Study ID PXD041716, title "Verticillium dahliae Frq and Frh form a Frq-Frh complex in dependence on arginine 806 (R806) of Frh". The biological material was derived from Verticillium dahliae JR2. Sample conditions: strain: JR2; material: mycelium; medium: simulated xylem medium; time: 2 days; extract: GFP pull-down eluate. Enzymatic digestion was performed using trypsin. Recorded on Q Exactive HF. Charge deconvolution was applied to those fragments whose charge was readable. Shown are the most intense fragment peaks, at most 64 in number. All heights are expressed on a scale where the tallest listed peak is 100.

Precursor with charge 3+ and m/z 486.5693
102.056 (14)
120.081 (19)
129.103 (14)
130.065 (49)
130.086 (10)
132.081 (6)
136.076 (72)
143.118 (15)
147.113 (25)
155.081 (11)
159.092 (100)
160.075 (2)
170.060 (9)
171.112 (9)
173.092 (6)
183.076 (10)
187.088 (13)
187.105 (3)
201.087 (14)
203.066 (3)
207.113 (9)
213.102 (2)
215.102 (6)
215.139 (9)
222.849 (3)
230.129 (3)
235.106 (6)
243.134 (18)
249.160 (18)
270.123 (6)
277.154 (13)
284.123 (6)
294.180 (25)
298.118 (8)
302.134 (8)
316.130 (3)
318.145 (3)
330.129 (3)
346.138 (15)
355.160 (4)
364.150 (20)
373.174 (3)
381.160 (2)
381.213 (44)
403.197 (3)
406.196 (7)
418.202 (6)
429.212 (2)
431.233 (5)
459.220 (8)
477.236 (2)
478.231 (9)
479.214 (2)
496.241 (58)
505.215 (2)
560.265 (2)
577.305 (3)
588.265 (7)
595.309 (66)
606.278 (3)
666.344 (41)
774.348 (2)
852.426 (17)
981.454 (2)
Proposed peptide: EAYLEWAVDSFK
Reliability: 99%
Modified residues: none; Chemical formula: C69H96N14O21; Calculated monoisotopic mass: 1456.6874 Da; Share of listed intensity explained: 82%; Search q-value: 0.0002; Protein's organism: Verticillium dahliae; Precursor neutral mass: 1456.686 Da
Peak annotations: 159.092 = W immonium; 136.076 = Y immonium; 595.309 = y5; 496.241 = y4; 381.213 = y3; 666.344 = y6; 147.113 = y1; 294.180 = y2; 364.150 = b3; 120.081 = F immonium; 243.134 = internal-LE; 852.426 = y7; 143.118 = internal-AV-CO; 346.138 = b3-H2O; 129.103 = y1-H2O; 102.056 = a1; 201.087 = b2; 277.154 = y2-NH3; 130.086 = y1-NH3; 183.076 = b2-H2O; 207.113 = internal-AY-CO; 478.231 = y4-H2O; 215.139 = internal-LE-CO; 171.112 = internal-AV; 459.220 = b4-H2O; 298.118 = internal-EW-H2O; 302.134 = internal-VDS; 406.196 = internal-YLE; 588.265 = b5-H2O; 173.092 = a2; 284.123 = internal-VDS-H2O; 418.202 = y7-NH3++; 235.106 = internal-AY; 215.102 = internal-VD; 316.130 = internal-EW; 373.174 = internal-AVDS; 203.066 = internal-DS; 606.278 = b5; 479.214 = y4-NH3; 774.348 = b6-H2O; 477.236 = b4; 429.212 = internal-LEW